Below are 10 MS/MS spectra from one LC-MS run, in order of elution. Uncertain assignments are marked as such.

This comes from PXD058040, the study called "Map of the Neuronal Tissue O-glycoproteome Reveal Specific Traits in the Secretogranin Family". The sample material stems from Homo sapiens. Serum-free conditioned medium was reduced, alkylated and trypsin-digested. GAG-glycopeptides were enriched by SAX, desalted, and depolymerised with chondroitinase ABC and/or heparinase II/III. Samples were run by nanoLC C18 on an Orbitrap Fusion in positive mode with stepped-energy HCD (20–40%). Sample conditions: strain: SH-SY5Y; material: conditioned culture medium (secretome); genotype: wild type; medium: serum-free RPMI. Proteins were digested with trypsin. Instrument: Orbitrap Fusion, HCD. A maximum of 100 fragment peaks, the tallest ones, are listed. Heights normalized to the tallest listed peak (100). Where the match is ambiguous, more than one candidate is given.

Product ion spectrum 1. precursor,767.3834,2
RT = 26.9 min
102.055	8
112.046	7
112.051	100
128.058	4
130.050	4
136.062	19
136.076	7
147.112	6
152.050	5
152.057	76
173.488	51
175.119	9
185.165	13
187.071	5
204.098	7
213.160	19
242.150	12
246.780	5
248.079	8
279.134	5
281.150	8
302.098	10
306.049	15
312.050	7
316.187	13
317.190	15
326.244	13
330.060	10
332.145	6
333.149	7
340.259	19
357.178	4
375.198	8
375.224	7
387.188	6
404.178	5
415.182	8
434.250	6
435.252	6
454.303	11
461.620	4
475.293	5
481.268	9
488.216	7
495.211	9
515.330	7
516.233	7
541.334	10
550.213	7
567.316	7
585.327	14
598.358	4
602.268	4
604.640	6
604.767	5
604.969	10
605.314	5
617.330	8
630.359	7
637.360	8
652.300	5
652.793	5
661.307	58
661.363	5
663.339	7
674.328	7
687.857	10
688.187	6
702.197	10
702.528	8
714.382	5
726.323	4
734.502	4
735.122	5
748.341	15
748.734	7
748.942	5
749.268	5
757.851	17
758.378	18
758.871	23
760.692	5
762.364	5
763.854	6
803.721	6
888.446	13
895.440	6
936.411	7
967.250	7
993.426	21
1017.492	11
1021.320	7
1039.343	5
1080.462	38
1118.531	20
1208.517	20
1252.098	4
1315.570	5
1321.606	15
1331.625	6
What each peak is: 175.119 y1 +R, 375.198 y3 +AE, 936.411 y8, 993.426 y9 +G, 1080.462 y10 +S, 1208.517 y11 +Q, 604.767 y11(2+), 1321.606 y12 +L, 661.307 y12(2+), 213.160 b2 +VI, 326.244 b3 +L, 454.303 b4 +Q, 541.334 b5 +S, 598.358 b6 +G, 488.216 y9-H2O(2+), 652.300 y12-H2O(2+), 652.793 y12-NH3(2+), 185.165 a2, 758.378 precursor-H2O(2+), 758.871 precursor-NH3(2+), 102.055 imm(E)
Candidates, best first: {"VILQSGSDMVEAER": "99%"}
Error: +1.2 ppm
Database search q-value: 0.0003

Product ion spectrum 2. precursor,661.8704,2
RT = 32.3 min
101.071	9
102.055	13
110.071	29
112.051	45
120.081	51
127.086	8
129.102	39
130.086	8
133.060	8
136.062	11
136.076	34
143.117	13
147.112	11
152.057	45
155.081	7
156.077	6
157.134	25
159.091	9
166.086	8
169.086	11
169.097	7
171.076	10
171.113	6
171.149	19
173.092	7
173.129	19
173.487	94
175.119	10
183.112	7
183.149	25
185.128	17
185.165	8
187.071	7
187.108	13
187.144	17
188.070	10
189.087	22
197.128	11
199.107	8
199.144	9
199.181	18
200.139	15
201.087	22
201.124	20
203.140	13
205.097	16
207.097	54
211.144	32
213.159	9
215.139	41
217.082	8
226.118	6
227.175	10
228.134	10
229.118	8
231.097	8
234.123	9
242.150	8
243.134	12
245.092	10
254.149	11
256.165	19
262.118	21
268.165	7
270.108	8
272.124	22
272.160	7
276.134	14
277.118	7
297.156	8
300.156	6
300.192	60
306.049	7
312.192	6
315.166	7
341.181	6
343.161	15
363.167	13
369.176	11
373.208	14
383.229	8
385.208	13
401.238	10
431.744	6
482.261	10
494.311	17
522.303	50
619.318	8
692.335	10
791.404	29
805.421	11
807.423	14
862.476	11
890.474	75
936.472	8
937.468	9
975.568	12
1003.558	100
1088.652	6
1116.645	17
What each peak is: 207.097 y2 +TS, 199.144 b2 +VV, 522.303 b5 +SVH, 791.404 b8 +PGD, 890.474 b9 +V, 1003.558 b10 +L, 1116.645 b11 +I, 189.087 y2-H2O, 268.165 b3-H2O, 171.149 a2, 494.311 a5, 862.476 a9, 975.568 a10, 1088.652 a11, 270.108 PGD internal, 272.124 GDV internal, 369.176 PGDV internal, 385.208 GDVL internal, 482.261 PGDVL internal, 110.071 imm(H)
Candidates, best first: {"VVSVHPGDVLITS": "99%"}
Error: +1.6 ppm
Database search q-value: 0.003

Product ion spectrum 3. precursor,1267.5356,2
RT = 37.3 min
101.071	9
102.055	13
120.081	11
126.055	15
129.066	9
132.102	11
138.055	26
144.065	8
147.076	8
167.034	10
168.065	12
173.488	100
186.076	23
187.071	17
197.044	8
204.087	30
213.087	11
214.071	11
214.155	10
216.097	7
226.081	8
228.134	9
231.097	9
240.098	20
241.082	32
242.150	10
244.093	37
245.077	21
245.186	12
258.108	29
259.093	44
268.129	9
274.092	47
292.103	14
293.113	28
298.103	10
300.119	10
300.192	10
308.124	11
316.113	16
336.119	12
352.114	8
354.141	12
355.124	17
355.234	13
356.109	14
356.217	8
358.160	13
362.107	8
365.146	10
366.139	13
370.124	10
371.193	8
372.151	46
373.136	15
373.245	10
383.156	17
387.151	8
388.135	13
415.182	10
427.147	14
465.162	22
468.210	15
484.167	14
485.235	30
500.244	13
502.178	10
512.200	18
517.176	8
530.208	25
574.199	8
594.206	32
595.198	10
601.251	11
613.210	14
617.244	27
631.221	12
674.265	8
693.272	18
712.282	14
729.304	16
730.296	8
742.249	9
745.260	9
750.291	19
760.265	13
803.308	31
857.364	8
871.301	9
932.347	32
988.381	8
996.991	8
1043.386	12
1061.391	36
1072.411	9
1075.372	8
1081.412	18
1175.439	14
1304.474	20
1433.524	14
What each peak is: 132.102 y1 +L, 245.186 y2 +I, 373.245 y3 +Q, 213.087 b2 +DP, 300.119 b3 +S, 530.208 b5 +TE, 617.244 b6 +S, 674.265 b7 +G, 803.308 b8 +E, 932.347 b9 +E, 1061.391 b10 +E, 1175.439 b11 +N, 1304.474 b12 +E, 1433.524 b13 +E, 355.234 y3-H2O, 356.217 y3-NH3, 383.156 b4-H2O, 512.200 b5-H2O, 1043.386 b10-H2O, 101.071 imm(Q), 102.055 imm(E)
Candidates, best first: {"DPSTESGEEENEEQDELNEQIL": "99%"}
Error: +4.1 ppm
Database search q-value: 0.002

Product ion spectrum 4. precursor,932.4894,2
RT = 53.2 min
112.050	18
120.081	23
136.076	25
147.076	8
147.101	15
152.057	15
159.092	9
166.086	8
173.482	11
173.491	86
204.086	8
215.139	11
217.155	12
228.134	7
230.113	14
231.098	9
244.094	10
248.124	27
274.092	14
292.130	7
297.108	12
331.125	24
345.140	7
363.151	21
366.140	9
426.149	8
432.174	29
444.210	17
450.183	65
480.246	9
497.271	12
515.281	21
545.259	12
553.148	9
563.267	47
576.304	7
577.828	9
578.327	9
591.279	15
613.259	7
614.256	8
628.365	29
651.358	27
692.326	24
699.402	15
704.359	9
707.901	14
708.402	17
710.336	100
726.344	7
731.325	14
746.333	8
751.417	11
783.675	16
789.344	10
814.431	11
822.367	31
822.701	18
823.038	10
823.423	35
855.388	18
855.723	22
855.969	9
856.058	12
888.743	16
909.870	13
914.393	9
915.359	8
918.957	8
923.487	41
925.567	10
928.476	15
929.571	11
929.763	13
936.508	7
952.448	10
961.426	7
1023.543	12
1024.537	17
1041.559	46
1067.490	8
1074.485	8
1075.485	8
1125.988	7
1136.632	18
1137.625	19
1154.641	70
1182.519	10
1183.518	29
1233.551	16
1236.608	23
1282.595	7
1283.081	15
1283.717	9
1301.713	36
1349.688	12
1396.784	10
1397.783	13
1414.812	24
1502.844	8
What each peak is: 248.124 y2 +QT, 363.151 y3 +D, 450.183 y4 +S, 563.267 y5 +L, 710.336 y6 +F, 823.423 y7 +I, 936.508 y8 +I, 1236.608 y11 +ADN, 1349.688 y12 +I, 515.281 b5, 628.365 b6 +I, 699.402 b7 +A, 814.431 b8 +D, 928.476 b9 +N, 1041.559 b10 +I, 1154.641 b11 +I, 1301.713 b12 +F, 1414.812 b13 +L, 230.113 y2-H2O, 231.098 y2-NH3, 345.140 y3-H2O, 432.174 y4-H2O, 545.259 y5-H2O, 692.326 y6-H2O, 497.271 b5-H2O, 1023.543 b10-H2O, 1024.537 b10-NH3, 1136.632 b11-H2O, 1137.625 b11-NH3, 1396.784 b13-H2O, 1397.783 b13-NH3, 923.487 precursor-H2O(2+), 215.139 TI internal, 228.134 NI internal, 244.094 DQ internal, 331.125 SDQ internal, 444.210 LSDQ internal, 120.081 imm(F)
Candidates, best first: {"QATTIIADNIIFLSDQT": "99%"}
Error: +0.9 ppm
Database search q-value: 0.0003

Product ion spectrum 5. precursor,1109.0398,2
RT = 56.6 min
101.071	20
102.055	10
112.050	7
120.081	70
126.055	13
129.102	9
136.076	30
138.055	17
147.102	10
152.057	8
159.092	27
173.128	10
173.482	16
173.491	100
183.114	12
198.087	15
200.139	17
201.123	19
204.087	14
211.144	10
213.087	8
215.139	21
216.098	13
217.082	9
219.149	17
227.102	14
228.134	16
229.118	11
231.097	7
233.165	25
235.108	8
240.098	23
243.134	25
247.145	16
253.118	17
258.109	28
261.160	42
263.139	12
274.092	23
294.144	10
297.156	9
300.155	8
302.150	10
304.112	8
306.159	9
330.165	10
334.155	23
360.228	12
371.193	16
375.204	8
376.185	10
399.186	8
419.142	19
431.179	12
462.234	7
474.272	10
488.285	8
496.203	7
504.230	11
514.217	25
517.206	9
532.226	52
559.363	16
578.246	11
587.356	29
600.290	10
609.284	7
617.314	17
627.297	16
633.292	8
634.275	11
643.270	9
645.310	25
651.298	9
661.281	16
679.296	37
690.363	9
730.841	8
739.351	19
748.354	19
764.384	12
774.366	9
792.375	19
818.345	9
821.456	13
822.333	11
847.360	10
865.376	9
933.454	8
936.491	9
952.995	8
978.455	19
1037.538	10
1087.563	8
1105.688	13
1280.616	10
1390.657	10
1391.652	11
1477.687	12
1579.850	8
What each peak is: 253.118 y2 +FS, 609.284 y5 +EQV, 261.160 b2 +LF, 360.228 b3 +V, 474.272 b5 +GG, 587.356 b6 +L, 821.456 b8 +SF, 936.491 b9 +D, 1037.538 b10 +T, 1280.616 b12 +NE, 235.108 y2-H2O, 462.234 y4-H2O, 792.375 y7-NH3, 1390.657 b13-H2O, 1391.652 b13-NH3, 1477.687 b14-H2O, 233.165 a2, 559.363 a6, 228.134 GGL internal, 330.165 SLE internal, 371.193 LEQ internal, 375.204 QVF internal, 101.071 imm(Q), 102.055 imm(E), 120.081 imm(F)
Candidates, best first: {"LFVGGLSFDTNEQSLEQVFS": "99%"}
Error: +0.6 ppm
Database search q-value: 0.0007

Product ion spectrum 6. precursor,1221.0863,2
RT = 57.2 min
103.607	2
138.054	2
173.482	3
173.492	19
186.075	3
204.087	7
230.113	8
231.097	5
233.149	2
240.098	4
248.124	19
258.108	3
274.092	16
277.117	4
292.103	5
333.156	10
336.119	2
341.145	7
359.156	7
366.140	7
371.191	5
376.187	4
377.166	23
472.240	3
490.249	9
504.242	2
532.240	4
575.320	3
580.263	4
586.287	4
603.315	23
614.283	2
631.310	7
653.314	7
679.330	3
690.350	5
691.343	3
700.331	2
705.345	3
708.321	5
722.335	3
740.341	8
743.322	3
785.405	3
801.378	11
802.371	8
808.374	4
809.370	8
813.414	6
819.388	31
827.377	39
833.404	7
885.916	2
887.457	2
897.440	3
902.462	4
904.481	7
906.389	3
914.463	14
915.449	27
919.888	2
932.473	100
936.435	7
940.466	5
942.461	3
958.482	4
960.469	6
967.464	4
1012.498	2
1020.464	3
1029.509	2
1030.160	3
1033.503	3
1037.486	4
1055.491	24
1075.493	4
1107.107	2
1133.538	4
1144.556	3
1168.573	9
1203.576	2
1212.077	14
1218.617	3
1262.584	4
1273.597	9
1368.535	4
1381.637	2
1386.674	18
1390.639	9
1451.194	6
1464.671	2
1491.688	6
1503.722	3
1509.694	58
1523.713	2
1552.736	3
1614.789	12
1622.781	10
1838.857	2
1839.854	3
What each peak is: 248.124 y2 +QT, 377.166 y3 +E, 490.249 y4 +I, 653.314 y5 +Y, 740.341 y6 +S, 827.377 y7 +S, 940.466 y8 +I, 1055.491 y9 +D, 1168.573 y10 +I, 1509.694 y13 +PDE, 1622.781 y14 +L, 1838.857 y16 +SE, 277.117 b2 +FE, 376.187 b3 +V, 603.315 b5 +NI, 690.350 b6 +S, 819.388 b7 +E, 932.473 b8 +L, 1144.556 b10 +PD, 1273.597 b11 +E, 1386.674 b12 +I, 1614.789 b14 +DI, 230.113 y2-H2O, 231.097 y2-NH3, 359.156 y3-H2O, 472.240 y4-H2O, 722.335 y6-H2O, 809.370 y7-H2O, 1037.486 y9-H2O, 1491.688 y13-H2O, 586.287 b5-NH3, 801.378 b7-H2O, 802.371 b7-NH3, 914.463 b8-H2O, 915.449 b8-NH3, 1012.498 b9-NH3, 575.320 a5, 904.481 a8, 1212.077 precursor-H2O(2+), 240.098 EQ-H2O internal, 258.108 EQ internal, 371.191 IEQ internal, 1839.854 y16 iso1
Candidates, best first: {"FEVNISELPDEIDISSYIEQT": "99%"}
Error: +1.9 ppm
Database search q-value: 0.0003

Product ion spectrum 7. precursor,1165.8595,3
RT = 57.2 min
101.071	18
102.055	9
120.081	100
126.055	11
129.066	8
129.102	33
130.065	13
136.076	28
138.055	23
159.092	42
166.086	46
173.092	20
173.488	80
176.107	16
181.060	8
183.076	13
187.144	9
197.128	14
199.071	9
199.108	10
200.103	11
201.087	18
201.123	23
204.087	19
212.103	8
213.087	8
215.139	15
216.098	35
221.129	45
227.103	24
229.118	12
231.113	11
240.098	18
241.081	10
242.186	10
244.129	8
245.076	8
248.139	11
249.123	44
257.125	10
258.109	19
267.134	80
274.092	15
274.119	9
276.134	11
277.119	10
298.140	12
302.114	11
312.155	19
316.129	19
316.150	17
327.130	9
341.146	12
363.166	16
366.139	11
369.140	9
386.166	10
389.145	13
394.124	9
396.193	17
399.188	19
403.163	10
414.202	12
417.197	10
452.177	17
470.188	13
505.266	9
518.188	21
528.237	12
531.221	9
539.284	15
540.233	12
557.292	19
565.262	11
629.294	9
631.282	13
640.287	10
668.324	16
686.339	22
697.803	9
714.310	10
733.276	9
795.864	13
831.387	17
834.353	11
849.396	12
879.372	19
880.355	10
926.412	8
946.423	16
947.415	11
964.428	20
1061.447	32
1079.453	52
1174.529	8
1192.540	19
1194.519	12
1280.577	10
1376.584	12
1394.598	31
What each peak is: 166.086 y1 +F, 267.134 y2 +T, 414.202 y3 +F, 629.294 y5 +SQ, 201.087 b2 +EA, 557.292 b5 +LKD, 686.339 b6 +E, 849.396 b7 +Y, 964.428 b8 +D, 1079.453 b9 +D, 540.233 b9(2+), 1192.540 b10 +L, 640.287 b11(2+) +S, 1394.598 b12 +D, 697.803 b12(2+), 249.123 y2-H2O, 396.193 y3-H2O, 926.412 y7-H2O, 183.076 b2-H2O, 539.284 b5-H2O, 668.324 b6-H2O, 831.387 b7-H2O, 946.423 b8-H2O, 1061.447 b9-H2O, 531.221 b9-H2O(2+), 1174.529 b10-H2O, 631.282 b11-H2O(2+), 1376.584 b12-H2O, 795.864 b14-H2O(2+), 102.055 a1, 173.092 a2, 187.144 LT-CO internal, 197.128 LT-H2O internal, 200.103 AQ internal, 201.123 LS internal, 215.139 LT internal, 216.098 SQ internal, 229.118 DL internal, 240.098 QE-H2O internal, 242.186 LK internal, 244.129 KD internal, 245.076 DE internal, 248.139 QF-CO internal, 257.125 QQ internal, 258.109 QE internal, 274.119 DW-CO internal, 276.134 QF internal, 298.140 DLS-H2O internal, 302.114 DW internal, 316.129 WE internal, 316.150 DLS internal, 363.166 SQF internal, 386.166 QQE internal, 389.145 SDW internal, 394.124 YDD internal, 403.163 WES internal, 417.197 SDLT internal, 518.188 SDWE internal, 101.071 imm(Q), 120.081 imm(F), 136.076 imm(Y), 159.092 imm(W)
Candidates, best first: {"EALKDEYDDLSDLTAAQQETLSDWESQFTF": "90%"}
Error: +1.2 ppm
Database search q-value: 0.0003

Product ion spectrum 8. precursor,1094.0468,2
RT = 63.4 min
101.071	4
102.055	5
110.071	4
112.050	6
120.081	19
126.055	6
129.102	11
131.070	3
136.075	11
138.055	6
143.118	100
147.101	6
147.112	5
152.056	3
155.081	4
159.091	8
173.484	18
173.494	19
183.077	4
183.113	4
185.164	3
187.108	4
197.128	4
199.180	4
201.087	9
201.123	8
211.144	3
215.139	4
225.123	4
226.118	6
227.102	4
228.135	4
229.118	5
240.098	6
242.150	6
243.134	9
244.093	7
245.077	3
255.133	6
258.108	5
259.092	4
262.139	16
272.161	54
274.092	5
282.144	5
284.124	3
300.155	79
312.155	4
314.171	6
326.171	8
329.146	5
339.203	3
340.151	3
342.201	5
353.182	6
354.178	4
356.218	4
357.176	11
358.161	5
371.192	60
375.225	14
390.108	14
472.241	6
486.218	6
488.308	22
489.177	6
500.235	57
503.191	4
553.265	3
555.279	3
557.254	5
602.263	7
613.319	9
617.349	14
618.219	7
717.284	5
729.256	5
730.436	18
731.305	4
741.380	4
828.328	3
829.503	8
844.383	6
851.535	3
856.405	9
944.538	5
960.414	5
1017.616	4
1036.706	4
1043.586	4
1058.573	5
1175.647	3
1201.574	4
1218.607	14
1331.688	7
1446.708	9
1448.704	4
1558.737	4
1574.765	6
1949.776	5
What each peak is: 147.112 y1 +K, 262.139 y2 +D, 375.225 y3 +L, 488.308 y4 +L, 617.349 y5 +E, 730.436 y6 +L, 829.503 y7 +V, 944.538 y8 +D, 1058.573 y9 +N, 1218.607 y10 +C[Carbamidomethyl], 1331.688 y11 +I, 1446.708 y12 +D, 1574.765 y13 +Q, 300.155 b2 +[Carbamidomethyl]-IE, 371.192 b3 +A, 500.235 b4 +E, 613.319 b5 +L, 741.380 b6 +Q, 856.405 b7 +D, 129.102 y1-H2O, 1201.574 y10-NH3, 282.144 b2-H2O, 353.182 b3-H2O, 143.118 a1, 272.161 a2, 472.241 a4, 183.077 EA-H2O internal, 201.087 EA internal, 201.123 DI-CO internal, 215.139 EL-CO internal, 225.123 EL-H2O internal, 229.118 DI internal, 242.150 LQ internal, 243.134 EL internal, 244.093 QD internal, 314.171 AEL internal, 329.146 NDV internal, 342.201 VLE internal, 356.218 LEL internal, 357.176 LQD internal, 390.108 C[Carbamidomethyl]ND internal, 486.218 ELQD internal, 489.177 C[Carbamidomethyl]NDV internal, 503.191 DIC[Carbamidomethyl]N internal, 101.071 imm(Q), 102.055 imm(E)
Candidates, best first: {"[Carbamidomethyl]-IEAELQDIC[Carbamidomethyl]NDVLELLDK": "75%"}

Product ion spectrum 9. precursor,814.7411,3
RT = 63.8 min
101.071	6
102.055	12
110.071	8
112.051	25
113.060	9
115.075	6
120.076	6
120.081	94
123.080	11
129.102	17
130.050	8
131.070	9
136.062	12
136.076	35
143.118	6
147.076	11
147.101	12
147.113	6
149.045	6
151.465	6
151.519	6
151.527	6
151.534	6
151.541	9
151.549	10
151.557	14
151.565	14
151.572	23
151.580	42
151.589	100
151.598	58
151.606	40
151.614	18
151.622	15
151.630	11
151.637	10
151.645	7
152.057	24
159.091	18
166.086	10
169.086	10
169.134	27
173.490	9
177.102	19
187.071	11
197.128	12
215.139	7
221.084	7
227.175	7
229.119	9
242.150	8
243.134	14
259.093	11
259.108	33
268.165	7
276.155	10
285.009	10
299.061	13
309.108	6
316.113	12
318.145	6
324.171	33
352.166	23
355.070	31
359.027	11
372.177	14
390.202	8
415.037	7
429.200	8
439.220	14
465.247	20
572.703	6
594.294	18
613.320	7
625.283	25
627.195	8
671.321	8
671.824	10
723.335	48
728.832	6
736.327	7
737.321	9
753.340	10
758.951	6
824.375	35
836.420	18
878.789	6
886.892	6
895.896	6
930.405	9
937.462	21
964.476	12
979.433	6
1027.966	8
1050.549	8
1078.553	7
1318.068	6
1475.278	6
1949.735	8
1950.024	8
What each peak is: 147.113 y1 +K, 276.155 y2 +E, 439.220 y3 +Y, 625.283 y5 +GE, 753.340 y6 +Q, 824.375 y7 +A, 937.462 y8 +L, 1050.549 y9 +L, 352.166 b2 +[Carbamidomethyl]-FF, 465.247 b3 +L, 594.294 b4 +E, 723.335 b5 +E, 836.420 b6 +I, 964.476 b7 +Q, 129.102 y1-H2O, 177.102 a1, 324.171 a2, 316.113 GEE internal, 372.177 LEE internal, 390.202 FLE internal, 429.200 LGEE internal, 101.071 imm(Q), 102.055 imm(E), 120.081 imm(F), 136.076 imm(Y)
Candidates, best first: {"[Carbamidomethyl]-FFLEEIQLGEELLAQGEYEK": "75%"}

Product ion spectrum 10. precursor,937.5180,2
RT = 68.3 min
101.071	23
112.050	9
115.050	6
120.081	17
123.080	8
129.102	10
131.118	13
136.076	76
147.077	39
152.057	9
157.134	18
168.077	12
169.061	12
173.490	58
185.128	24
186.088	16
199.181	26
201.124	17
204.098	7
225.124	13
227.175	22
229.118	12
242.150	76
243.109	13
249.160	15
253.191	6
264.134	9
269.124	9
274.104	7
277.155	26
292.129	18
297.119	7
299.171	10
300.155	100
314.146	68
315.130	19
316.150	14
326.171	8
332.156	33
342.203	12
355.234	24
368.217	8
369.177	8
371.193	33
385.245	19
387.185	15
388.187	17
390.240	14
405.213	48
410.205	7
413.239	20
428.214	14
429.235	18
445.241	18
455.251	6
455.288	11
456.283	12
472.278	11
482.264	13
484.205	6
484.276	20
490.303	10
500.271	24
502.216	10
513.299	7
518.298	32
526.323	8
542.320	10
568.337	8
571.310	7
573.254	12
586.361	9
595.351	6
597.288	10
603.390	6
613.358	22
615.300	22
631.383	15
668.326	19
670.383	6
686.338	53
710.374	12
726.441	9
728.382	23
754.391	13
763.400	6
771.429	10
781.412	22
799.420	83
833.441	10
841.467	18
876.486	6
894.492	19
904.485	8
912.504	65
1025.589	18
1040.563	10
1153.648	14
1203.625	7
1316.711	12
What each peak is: 147.077 y2 +GA, 204.098 y3 +G, 332.156 y4 +Q, 445.241 y5 +L, 185.128 b2 +LA, 300.155 b3 +D, 413.239 b4 +L, 484.276 b5 +A, 571.310 b6 +S, 686.338 b7 +D, 799.420 b8 +L, 912.504 b9 +L, 1025.589 b10 +L, 1153.648 b11 +Q, 1316.711 b12 +Y, 186.088 y3-H2O, 314.146 y4-H2O, 315.130 y4-NH3, 428.214 y5-NH3, 668.326 b7-H2O, 781.412 b8-H2O, 894.492 b9-H2O, 157.134 a2, 385.245 a4, 456.283 a5, 771.429 a8, 243.109 QGG internal, 274.104 ASD internal, 299.171 LQG internal, 316.150 SDL internal, 342.203 DLL internal, 355.234 LLQ internal, 371.193 ADLA internal, 387.185 DLAS internal, 390.240 YLL internal, 405.213 LQY internal, 429.235 SDLL internal, 455.288 DLLL internal, 518.298 LLQY internal, 101.071 imm(Q), 136.076 imm(Y)
Candidates, best first: {"LADLASDLLLQYLLQGGA": "99%"}
Error: +0.9 ppm
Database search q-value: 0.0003